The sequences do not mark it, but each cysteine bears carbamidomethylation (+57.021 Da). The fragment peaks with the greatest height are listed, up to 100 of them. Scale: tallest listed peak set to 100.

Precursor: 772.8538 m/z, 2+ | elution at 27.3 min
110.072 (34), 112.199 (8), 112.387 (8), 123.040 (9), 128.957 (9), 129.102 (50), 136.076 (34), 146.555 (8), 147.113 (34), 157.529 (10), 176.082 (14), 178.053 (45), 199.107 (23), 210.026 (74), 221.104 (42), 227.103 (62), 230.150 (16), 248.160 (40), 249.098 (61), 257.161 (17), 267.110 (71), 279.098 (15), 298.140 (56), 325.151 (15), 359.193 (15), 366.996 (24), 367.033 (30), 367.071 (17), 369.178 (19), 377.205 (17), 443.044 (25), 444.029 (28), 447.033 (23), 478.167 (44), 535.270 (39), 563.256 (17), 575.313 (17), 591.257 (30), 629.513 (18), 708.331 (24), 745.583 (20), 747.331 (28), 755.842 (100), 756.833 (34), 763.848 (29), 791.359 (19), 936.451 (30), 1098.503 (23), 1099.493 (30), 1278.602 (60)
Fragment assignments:
  147.113 y1 +K
  248.160 y2 +T
  377.205 y3 +E
  535.270 y5 +SA
  936.451 y8 +CQL
  1278.602 y11 +NDL
  708.331 y12^2 +H
  267.110 b2 +EH
  129.102 y1-H2O
  230.150 y2-H2O
  359.193 y3-H2O
  249.098 b2-H2O
  478.167 b4-H2O
  591.257 b5-H2O
  763.848 precursor-H2O^2
  110.072 Imm-H
Possible identities:
#1 EHNDLCQLSAETK, firm, 99%
PTMs: only the fixed ones
Molecular formula: C62H101N19O25S
Backbone bonds with an ion: 7 of 12
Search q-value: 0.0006
From protein: Coilin (COIL, Q8RWK8)
Protein positions: 242-254
Organism: Arabidopsis thaliana
Order taken from the database: N3-L5, C6-L8, S9-A10

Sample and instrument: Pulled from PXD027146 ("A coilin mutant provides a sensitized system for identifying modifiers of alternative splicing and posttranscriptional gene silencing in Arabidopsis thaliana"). This sample is of Arabidopsis thaliana origin. Experimental condition: strain: Col-0; material: seedlings; time: 2 weeks old. Digest: trypsin. Instrument: Q Exactive; fragmentation: HCD.